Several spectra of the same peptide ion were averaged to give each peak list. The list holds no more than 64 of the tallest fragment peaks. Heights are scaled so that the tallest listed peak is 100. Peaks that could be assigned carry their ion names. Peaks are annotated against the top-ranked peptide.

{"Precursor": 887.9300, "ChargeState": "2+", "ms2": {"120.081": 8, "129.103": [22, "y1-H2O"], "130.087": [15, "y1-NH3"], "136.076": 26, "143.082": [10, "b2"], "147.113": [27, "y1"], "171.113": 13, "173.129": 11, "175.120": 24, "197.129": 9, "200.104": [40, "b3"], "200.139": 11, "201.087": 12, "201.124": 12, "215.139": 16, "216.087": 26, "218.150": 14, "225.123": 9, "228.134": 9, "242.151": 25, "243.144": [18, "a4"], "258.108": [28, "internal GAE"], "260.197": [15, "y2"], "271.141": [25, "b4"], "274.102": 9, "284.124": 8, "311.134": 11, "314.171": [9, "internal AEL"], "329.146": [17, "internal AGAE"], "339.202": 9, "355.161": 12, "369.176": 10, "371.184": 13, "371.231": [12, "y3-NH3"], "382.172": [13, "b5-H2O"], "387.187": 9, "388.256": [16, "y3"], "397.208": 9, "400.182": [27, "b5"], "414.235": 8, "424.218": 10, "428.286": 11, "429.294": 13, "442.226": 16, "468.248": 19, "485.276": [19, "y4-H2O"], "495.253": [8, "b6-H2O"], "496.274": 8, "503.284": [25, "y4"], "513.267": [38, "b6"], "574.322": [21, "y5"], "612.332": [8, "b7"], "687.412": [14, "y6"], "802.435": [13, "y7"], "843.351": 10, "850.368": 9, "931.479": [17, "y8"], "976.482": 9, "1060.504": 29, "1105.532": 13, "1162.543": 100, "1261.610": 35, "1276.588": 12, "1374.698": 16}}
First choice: AAGAELVGM[Carboxy]EDLADQIK, secure, 99%
Modified residues: carboxylation on M9
Backbone bonds with an ion: 14 of 16
Protein match: Large ribosomal subunit protein uL1 (rplA, P0A7L0)

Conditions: The specimen is from Escherichia coli. The fragmentation method was HCD.